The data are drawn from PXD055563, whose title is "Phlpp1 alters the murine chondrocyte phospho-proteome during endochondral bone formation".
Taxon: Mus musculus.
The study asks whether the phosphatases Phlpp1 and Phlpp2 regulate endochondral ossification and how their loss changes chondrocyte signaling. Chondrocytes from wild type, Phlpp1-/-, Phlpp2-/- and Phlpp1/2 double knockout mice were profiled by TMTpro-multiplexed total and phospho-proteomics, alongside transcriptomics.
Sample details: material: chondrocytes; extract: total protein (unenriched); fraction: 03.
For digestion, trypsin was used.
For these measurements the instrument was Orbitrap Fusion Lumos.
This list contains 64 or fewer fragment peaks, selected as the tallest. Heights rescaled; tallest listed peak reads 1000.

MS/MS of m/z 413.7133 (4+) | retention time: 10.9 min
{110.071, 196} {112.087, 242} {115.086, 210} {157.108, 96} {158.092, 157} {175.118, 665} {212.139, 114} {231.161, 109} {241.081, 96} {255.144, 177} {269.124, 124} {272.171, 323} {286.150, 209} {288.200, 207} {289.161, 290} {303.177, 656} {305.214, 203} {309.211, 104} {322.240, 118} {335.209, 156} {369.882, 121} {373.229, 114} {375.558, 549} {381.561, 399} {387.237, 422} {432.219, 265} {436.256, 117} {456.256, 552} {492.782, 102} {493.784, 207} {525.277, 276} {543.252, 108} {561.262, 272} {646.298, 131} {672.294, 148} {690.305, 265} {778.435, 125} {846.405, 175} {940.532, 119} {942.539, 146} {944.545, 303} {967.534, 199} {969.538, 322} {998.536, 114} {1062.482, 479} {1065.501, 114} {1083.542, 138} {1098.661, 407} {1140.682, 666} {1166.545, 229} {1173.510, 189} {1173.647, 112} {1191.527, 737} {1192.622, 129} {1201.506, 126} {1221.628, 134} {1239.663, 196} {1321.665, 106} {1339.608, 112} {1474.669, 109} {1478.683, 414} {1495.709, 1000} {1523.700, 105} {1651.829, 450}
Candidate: (tmtpro)-RESEREEEQR
Estimated confidence: confident, 99%
Modified residues: a TMTpro tag on the N-terminus | Molecular formula: C59[13C]7H111N21[15N]2O26 | Monoisotopic mass: 1650.8246 Da | Precursor mass error: -0.3 ppm | Backbone bonds with an ion: 8 of 9 | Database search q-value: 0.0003 | Residues whose order the peaks leave open: S3-E4
Peak labels: R-NH3 immonium = 112.087 | y1-H2O = 157.108 | y1-NH3 = 158.092 | y1 = 175.118 | b1 2+ = 231.161 | y2-NH3 = 286.150 | y2 = 303.177 | cleaved tag = 305.214 | y3 = 432.219 | y4-H2O = 543.252 | y4 = 561.262 | y5-H2O = 672.294 | y5 = 690.305 | y6 = 846.405 | y8 = 1062.482 | y9-H2O = 1173.510 | y9 = 1191.527 | precursor = 1651.829